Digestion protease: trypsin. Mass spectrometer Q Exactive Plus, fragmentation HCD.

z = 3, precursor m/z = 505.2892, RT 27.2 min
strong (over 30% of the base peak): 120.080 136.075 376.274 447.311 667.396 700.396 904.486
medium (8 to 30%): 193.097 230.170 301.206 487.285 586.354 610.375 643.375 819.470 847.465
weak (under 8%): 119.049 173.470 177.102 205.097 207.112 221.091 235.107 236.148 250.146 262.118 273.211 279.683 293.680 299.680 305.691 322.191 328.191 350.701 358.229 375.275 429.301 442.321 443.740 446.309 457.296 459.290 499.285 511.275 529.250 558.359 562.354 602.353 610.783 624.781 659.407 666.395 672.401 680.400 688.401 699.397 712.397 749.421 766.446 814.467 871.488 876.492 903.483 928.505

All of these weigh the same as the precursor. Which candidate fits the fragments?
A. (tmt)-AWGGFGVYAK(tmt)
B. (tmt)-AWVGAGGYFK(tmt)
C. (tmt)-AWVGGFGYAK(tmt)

Candidate C: (tmt)-AWVGGFGYAK(tmt). Matches among the b and y ions: 7 for A, 7 for B and 15 for C.

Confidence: 0.99
What each peak is:
447.31  y2+
700.40  b5+
136.08  imm. Y
120.08  imm. F
376.27  y1+
904.49  b7+
667.40  y4+
610.38  y3+
487.29  b2+
643.38  b4+
193.10  int. GY-CO
586.35  b3+
847.47  b6+
819.47  a6+
301.21  b1+
230.17  cleaved tag
672.40  a5+
177.10  int. GF-CO
221.09  int. GY
459.29  a2+
558.36  a3+
207.11  int. YA-CO
499.29  p-H2O+++
273.21  a1+
205.10  int. GF
876.49  a7+
429.30  y2-H2O+
262.12  int. GGF
814.47  y5+
305.69  y3++
235.11  int. YA
928.51  y7+
871.49  y6+